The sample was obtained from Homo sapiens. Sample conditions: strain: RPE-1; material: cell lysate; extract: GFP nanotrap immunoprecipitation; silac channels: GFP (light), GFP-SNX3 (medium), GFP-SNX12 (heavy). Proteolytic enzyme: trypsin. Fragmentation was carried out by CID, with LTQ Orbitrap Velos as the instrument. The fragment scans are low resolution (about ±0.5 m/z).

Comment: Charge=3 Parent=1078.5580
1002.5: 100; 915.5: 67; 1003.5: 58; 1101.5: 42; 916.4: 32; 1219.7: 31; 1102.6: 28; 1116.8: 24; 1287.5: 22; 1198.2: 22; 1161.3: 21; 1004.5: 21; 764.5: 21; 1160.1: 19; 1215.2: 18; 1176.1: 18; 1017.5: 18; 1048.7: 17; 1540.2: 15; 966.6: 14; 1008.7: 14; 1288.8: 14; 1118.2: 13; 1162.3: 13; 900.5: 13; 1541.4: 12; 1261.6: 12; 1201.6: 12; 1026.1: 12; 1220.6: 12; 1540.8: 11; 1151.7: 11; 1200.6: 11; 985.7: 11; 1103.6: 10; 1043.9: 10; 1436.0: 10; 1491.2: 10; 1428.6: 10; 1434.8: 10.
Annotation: {"1002.5": "y9", "915.5": "y8", "1003.5": "y9 13C", "1101.5": "y10", "916.4": "y8 13C", "1102.6": "y10 13C", "1116.8": "b19^2", "1287.5": "y12", "1160.1": "b20^2", "1017.5": "b17^2", "1048.7": "b9-H2O", "1540.2": "b27^2", "1008.7": "b17-H2O^2", "900.5": "b15^2", "1540.8": "b13", "1200.6": "y11", "1434.8": "y13"}
Call: LR[+10.0083]PLSYPQTDVFLVC[+57.0215]FSVVSPSSFENVK[+8.0142]
Confidence in the match: fairly high
Modified residues: a heavy SILAC label on R2, carbamidomethylation on C15 and a heavy SILAC label on K28
Chemical formula: C136[13C]12H227N29[15N]6O43S
Calculated mass: 3232.6597 Da
Precursor mass error: -2.3 ppm
Share of listed intensity explained: 60%
Bonds covered: 8 of 27
Protein: Cell division control protein 42 homolog (CDC42, P60953)
Location: 67-94
Order not fixed by the main ion series: L1-L13, V14-C15, P21-V27